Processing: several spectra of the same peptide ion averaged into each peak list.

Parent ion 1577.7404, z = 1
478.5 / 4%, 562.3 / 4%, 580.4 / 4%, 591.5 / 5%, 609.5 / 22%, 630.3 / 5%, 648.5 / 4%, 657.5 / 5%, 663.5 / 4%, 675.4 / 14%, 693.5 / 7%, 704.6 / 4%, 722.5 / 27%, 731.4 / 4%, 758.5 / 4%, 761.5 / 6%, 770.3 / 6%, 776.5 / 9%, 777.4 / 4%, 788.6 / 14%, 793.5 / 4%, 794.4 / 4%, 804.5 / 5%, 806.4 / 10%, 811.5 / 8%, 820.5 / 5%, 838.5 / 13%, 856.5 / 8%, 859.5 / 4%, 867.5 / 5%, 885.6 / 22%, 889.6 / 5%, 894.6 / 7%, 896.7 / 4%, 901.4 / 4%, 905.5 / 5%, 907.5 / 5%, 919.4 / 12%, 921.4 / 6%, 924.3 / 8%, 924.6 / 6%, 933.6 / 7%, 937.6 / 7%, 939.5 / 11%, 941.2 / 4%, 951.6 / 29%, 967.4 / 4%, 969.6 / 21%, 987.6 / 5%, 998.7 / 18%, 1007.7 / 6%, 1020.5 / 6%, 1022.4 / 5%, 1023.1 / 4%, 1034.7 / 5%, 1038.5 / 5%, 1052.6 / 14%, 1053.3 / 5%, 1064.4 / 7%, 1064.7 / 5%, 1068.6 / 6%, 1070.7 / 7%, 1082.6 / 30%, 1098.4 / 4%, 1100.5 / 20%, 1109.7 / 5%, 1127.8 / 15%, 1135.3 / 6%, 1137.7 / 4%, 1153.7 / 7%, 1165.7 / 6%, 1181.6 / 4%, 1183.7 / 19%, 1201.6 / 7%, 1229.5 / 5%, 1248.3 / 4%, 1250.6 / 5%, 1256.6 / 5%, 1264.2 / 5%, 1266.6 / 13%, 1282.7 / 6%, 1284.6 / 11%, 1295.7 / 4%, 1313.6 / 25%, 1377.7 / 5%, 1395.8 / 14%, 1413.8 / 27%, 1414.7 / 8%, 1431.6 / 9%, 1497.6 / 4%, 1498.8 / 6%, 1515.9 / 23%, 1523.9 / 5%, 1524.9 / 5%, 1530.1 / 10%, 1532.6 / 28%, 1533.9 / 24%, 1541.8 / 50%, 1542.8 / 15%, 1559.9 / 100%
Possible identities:
#1 YTGEELYLMTTEK, 99%
Modified residues: none
Formula: C70H108N14O25S
Calculated monoisotopic mass: 1576.7331 Da
Protein match: Apolipoprotein B (APOB, P11682)
Residues: 8-20
Protein's organism: Gallus gallus
Stretches of unproven order: Y1-T2, G3-E4, T10-E12
Peak annotations: 609.5 -> y5, 722.5 -> y6 +L, 885.6 -> y7 +Y, 998.7 -> y8 +L, 1127.8 -> y9 +E, 1313.6 -> y11 +GE, 856.5 -> b7, 969.6 -> b8 +L, 1100.5 -> b9 +M, 1431.6 -> b12 +TTE, 675.4 -> b6-H2O, 838.5 -> b7-H2O, 951.6 -> b8-H2O, 1082.6 -> b9-H2O, 1183.7 -> b10-H2O, 1284.6 -> b11-H2O, 1413.8 -> b12-H2O, 1559.9 -> prec-H2O, 1414.7 -> b12-H2O iso1

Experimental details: This sample is of Gallus gallus origin. Acquired with CID fragmentation. MS2 resolution: low (0.5 m/z tolerance).